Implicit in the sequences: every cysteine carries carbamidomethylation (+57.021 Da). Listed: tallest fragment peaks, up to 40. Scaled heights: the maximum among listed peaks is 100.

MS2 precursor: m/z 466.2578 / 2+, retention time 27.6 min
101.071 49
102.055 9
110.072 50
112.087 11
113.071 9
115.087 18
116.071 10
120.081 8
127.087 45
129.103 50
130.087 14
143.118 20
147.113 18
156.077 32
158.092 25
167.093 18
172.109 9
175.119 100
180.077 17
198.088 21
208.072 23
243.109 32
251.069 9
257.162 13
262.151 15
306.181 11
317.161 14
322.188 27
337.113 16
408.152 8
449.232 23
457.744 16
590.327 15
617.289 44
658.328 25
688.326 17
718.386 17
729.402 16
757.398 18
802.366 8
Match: RGQASSAVR (99%)
Calculated mass: 930.4995 Da
Precursor mass error: +1.6 ppm
Bonds covered: 4 of 8
Protein's organism: Homo sapiens
Neutral mass: 930.501 Da
Cleavage: one end was not made by the enzyme
Order not shown by the fragments: R1-G2, A4-A7
Interpreted peaks: 101.071 is imm Q | 112.087 is imm R-NH3 | 158.092 is y1-NH3 | 175.119 is y1 | 257.162 is y2-NH3 | 457.744 is parent-NH3++ | 590.327 is y6 | 658.328 is b7 | 718.386 is y7 | 729.402 is a8 | 757.398 is b8

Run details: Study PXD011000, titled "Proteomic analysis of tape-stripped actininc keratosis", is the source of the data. The analysed material came from Homo sapiens. Experimental condition: material: skin stratum corneum (tape strip); clinical group: normal skin. The proteins were cleaved with trypsin. Data were collected with HCD fragmentation on Q Exactive.